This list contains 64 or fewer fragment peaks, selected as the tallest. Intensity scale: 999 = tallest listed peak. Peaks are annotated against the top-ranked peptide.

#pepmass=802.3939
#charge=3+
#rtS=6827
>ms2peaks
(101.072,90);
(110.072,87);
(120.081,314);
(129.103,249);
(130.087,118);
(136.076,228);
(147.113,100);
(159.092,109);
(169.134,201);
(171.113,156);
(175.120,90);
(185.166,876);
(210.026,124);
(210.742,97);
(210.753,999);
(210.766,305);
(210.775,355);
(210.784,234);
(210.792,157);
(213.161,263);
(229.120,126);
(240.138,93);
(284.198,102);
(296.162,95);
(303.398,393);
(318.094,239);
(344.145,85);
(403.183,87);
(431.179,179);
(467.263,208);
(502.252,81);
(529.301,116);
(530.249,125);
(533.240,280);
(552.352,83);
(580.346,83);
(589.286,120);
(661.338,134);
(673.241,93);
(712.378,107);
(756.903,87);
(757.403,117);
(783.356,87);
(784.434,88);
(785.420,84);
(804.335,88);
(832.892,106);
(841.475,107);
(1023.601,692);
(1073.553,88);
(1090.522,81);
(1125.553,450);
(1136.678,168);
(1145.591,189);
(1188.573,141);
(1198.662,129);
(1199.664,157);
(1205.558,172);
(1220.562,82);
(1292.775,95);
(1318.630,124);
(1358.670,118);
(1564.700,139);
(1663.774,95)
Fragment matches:
- y1, 147.11
- y4, 533.24
- y5, 661.34
- y8 2+, 502.25
- y9, 1090.52
- y10, 1205.56
- y11, 1318.63
- y13, 1564.70
- y14, 1663.77
- b2, 213.16
- b5, 530.25
- b8, 841.48
- y1-H2O, 129.10
- y1-NH3, 130.09
- a2, 185.17
- internal-SDD, 318.09
- internal-DDL, 344.15
- internal-SDDL, 431.18
Ranking:
1. LVSDDLVVDMIDSNLDKPEC(+57.02)K	99%
Modifications: carbamidomethylation on C20
Theoretical neutral mass: 2404.1502 Da
Share of listed intensity explained: 30%
Bond coverage: 11 of 20
Protein match: Adenylate kinase 2 (Ak2, Q9U915)
Protein positions: 76-96

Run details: The sample is from Drosophila melanogaster. Larvae grown on holidic food with light or isotope-labelled serine; total larval proteins reduced, alkylated, trypsin-digested, desalted on C18; LC-MS/MS on Q Exactive HF. Proteins were subjected to digestion with trypsin. MS2 fragmentation method: HCD.